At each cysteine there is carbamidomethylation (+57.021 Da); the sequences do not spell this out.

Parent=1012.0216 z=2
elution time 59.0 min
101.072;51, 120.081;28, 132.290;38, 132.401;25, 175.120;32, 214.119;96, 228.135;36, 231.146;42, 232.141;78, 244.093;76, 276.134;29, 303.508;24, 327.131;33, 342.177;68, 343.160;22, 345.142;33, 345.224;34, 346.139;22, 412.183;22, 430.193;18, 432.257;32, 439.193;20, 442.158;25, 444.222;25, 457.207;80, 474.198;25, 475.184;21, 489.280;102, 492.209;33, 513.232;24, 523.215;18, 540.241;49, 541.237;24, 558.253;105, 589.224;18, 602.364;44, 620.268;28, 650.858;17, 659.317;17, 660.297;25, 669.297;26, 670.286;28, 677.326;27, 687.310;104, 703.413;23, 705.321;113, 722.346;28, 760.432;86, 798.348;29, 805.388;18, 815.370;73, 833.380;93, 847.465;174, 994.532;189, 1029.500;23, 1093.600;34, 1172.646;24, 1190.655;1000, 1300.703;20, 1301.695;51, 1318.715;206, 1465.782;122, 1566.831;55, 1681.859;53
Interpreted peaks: 175.120: y1, 232.141: y2, 345.224: y3, 432.257: y4, 489.280: y5, 602.364: y6, 703.413: y7, 760.432: y8, 847.465: y9, 994.532: y10, 1093.600: y11, 1190.655: y12, 1318.715: y13, 1465.782: y14, 1566.831: y15, 1681.859: y16, 214.119: b3, 342.177: b4, 457.207: b5, 558.253: b6, 705.321: b7, 833.380: b8, 1029.500: b10, 1172.646: y12-H2O, 1300.703: y13-H2O, 1301.695: y13-NH3, 650.858: y13-H2O 2+, 439.193: b5-H2O, 540.241: b6-H2O, 687.310: b7-H2O, 815.370: b8-H2O, 677.326: a7, 805.388: a8, 228.135: VQ internal, 244.093: QD internal, 276.134: FQ internal, 327.131: QDT-H2O internal, 343.160: VQD internal, 345.142: QDT internal, 492.209: QDTF internal, 101.072: Q immonium, 120.081: F immonium
Leading candidate: GGVQDTFQPVFSGTLGSLGR
Confidence: high, 99%
Other candidates: none found
Modified residues: none
Chemical formula: C89H139N25O29
Intensity explained: 87%
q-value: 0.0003
Order not shown by the fragments: G1-V3

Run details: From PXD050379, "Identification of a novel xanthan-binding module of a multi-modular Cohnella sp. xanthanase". Species sampled: Cohnella sp. Sample conditions: strain: 56 VKM B-36720; genome: JAZDQE000000000; material: culture supernatant (secretome); extract: in-gel tryptic digest. Proteins were subjected to digestion with trypsin. Run on Q Exactive HF, fragmented with HCD.